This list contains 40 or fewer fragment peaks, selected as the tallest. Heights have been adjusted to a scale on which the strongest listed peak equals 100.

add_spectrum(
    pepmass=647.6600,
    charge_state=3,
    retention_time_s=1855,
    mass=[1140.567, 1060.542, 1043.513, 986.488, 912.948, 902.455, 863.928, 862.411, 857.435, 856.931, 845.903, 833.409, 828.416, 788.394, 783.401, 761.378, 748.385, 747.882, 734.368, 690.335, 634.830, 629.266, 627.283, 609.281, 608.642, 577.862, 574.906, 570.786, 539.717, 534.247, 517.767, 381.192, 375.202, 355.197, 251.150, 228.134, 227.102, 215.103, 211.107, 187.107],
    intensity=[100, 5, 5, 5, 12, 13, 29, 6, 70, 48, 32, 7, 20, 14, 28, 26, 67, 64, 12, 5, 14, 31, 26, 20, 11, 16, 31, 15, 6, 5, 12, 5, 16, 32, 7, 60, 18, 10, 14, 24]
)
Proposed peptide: VQFAPEKPGPQPSAETTR at M+1
Confidence: 0.90
Modifications: none
Chemical formula: C85H134N24O28
Share of listed intensity explained: 64%
Taxon: Homo sapiens
Neutral mass: 1939.958 Da (M+1 peak)
Fragment ions:
* 211.11 = b2-17
* 227.10 = PE internal
* 228.13 = b2
* 355.20 = PEK internal
* 375.20 = b3
* 381.19 = y7^2+
* 517.77 = b10-17^2+
* 570.79 = y11^2+
* 634.83 = y12^2+
* 747.88 = y14^2+
* 748.39 = y14^2+ isotope
* 761.38 = y7
* 783.40 = y15^2+
* 856.93 = y16^2+
* 857.44 = y16^2+ isotope
* 986.49 = y9
* 1043.51 = y10
* 1140.57 = y11

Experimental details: Derived from Homo sapiens. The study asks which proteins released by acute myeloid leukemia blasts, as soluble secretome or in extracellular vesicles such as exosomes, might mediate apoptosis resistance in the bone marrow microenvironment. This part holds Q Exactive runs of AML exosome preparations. Sample details: material: exosomes (extracellular vesicles) from AML blasts; clinical group: acute myeloid leukemia; method: LC-MS/MS, Q Exactive. Protease: trypsin. Fragmentation: HCD.